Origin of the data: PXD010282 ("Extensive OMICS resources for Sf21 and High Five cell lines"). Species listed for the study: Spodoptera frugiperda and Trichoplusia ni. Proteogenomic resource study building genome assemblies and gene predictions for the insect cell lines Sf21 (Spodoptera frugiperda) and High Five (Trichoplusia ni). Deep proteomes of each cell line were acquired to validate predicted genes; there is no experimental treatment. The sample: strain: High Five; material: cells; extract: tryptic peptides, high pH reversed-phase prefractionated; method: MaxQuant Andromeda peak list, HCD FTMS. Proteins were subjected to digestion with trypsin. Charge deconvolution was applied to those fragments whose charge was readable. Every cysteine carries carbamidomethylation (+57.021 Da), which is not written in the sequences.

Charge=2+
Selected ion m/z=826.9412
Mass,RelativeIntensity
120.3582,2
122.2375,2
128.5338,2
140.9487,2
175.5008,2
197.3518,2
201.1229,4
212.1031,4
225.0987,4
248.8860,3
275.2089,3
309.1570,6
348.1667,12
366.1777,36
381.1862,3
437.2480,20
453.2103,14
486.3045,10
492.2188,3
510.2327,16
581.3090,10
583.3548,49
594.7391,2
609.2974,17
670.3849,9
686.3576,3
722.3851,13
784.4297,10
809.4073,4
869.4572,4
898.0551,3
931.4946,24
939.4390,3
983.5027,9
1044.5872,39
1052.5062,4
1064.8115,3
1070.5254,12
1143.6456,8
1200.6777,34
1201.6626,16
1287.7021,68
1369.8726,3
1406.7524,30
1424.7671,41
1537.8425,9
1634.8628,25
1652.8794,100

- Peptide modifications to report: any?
  No, there is none to report.

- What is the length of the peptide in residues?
  15 residues.

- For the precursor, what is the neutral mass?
  In daltons, 1651.868, from (m/z − 1.00728) × 2.

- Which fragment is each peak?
  275.2089: y2
486.3045: y4
583.3548: y5
670.3849: y6
784.4297: y7
931.4946: y8
1044.5872: y9
1143.6456: y10
1200.6777: y11
1287.7021: y12
1424.7671: y13
1537.8425: y14
366.1777: b3
453.2103: b4
510.2327: b5
609.2974: b6
722.3851: b7
869.4572: b8
983.5027: b9
1070.5254: b10
1406.7524: y13-H2O
348.1667: b3-H2O
492.2188: b5-H2O
1052.5062: b10-H2O
201.1229: a2
581.3090: a6
1652.8794: parent
212.1031: internal-PN
225.0987: internal-HS
309.1570: internal-PPN
381.1862: internal-HSGV
437.2480: internal-PPNK

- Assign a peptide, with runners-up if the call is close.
  1. DLHSGVLFNSPPNKK (almost certain)

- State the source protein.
  Inositol-3-phosphate synthase (LOC113499177, A0A7E5W552, Trichoplusia ni), residues 1522 to 1536.

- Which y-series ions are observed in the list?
  y2, y4, y5, y6, y7, y8, y9, y10, y11, y12, y13 and y14.